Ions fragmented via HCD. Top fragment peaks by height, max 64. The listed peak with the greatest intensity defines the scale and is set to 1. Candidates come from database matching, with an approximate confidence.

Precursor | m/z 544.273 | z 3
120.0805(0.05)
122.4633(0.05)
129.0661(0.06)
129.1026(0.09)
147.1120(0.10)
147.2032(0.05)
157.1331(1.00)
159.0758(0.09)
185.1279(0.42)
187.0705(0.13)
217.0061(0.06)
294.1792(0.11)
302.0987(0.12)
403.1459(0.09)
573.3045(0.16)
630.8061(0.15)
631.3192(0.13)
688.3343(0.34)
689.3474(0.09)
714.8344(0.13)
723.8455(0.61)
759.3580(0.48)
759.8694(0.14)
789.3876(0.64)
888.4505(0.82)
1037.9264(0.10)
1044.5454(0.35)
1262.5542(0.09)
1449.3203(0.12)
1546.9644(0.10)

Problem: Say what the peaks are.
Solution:
147.1120	y(1)
294.1792	y(2)
688.3343	y(5)
789.3876	y(6)
888.4505	y(7)
1044.5454	y(9)
573.3045	y(10)^2+
630.8061	y(11)^2+
723.8455	y(13)^2+
759.3580	y(14)^2+
185.1279	b(2)
129.1026	y(1)-H2O
714.8344	y(13)-H2O^2+
157.1331	a(2)
129.0661	int. AG
159.0758	int. TG
187.0705	int. GE
302.0987	int. GED
403.1459	int. GEDT
120.0805	F immonium

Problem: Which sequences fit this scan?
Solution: LAGEDTGVVTHEQFK (prob. 99%)

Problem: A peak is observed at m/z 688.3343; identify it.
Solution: The ion at m/z 688.3343 is y(5), corresponding to the last 5 residues (HEQFK), charge 1+.

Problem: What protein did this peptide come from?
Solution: Serine/threonine-protein kinase PAK 6 (PAK6, Q9NQU5), residues 377 to 391.